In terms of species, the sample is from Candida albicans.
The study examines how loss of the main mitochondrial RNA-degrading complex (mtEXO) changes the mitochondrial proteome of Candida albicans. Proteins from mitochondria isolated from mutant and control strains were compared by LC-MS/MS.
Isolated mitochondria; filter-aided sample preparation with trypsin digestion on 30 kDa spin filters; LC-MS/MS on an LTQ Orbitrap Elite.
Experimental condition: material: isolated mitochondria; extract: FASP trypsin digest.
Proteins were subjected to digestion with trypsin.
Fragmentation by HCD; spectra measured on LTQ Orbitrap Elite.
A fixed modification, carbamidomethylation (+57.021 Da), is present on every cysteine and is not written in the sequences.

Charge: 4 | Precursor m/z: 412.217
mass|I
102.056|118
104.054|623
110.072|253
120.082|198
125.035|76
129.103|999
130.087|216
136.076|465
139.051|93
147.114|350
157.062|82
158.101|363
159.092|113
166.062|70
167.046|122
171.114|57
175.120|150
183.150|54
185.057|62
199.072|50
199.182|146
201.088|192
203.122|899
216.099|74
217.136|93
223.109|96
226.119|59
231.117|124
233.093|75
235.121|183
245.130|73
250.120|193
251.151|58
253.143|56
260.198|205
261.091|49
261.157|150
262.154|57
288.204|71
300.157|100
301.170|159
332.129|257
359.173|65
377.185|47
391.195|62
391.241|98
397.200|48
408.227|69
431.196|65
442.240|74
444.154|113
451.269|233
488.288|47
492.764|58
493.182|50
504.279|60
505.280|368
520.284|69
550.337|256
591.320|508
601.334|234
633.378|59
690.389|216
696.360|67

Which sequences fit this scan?
NEPHLATSYKPFNK (confident)

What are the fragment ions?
[(102.06, "imm E"), (110.07, "imm H"), (120.08, "imm F"), (129.10, "y1-H2O"), (130.09, "y1-NH3"), (136.08, "imm Y"), (147.11, "y1"), (216.10, "a2"), (253.14, "y4²⁺"), (261.16, "y2"), (359.17, "internal PFN"), (408.23, "y3"), (442.24, "y7²⁺"), (492.76, "y8²⁺"), (505.28, "y4"), (633.38, "y5")]
Another precursor seems to contribute: MVAEMIK [z=2] - b2 231.12, y2 260.20, y3 391.24, b4 431.20, y4 520.28, y5 591.32, y6 690.39